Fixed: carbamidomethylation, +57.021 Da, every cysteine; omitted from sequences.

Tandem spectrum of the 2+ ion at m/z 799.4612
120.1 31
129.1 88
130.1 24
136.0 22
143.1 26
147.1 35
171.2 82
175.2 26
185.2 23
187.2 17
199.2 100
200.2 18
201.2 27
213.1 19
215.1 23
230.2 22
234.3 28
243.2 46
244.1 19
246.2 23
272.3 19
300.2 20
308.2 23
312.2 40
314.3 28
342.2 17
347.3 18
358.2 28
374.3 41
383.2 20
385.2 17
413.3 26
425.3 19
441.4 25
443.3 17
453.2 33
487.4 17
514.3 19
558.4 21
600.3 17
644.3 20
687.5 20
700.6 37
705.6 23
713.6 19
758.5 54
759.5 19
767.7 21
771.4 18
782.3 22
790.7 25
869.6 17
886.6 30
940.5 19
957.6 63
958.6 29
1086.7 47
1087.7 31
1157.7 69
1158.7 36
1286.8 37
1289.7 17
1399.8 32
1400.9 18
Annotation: 129.1 y1-H2O+ | 147.1 y1+ | 171.2 a2+ | 199.2 b2+ | 246.2 y2+ | 312.2 b3+ | 374.3 y3+ | 413.3 a4+ | 441.4 b4+ | 487.4 y4+ | 558.4 y5+ | 687.5 y6+ | 700.6 y13++ | 758.5 y7+ | 759.5 y7+ 13C | 790.7 p-H2O++ | 869.6 y8-NH3+ | 886.6 y8+ | 957.6 y9+ | 958.6 y9+ 13C | 1086.7 y10+ | 1087.7 y10+ 13C | 1157.7 y11+ | 1158.7 y11+ 13C | 1286.8 y12+ | 1399.8 y13+ | 1400.9 y13+ 13C
Matches:
1) VVLEAEAQAEAIKVK 99%
Calculated monoisotopic mass: 1596.9087 Da; Bonds covered: 13 of 14; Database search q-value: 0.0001; Protein: Band 7 domain-containing protein (A0A913XN71); Order not fixed by the main ion series: none

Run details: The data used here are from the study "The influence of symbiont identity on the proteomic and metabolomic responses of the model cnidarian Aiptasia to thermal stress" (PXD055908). Material from Exaiptasia diaphana was analysed. The sample: material: host tissue fraction (symbionts removed). Cleavage enzyme: trypsin. These are HCD spectra acquired on Orbitrap Fusion Lumos. Expect fragment mass errors of up to 0.5 m/z.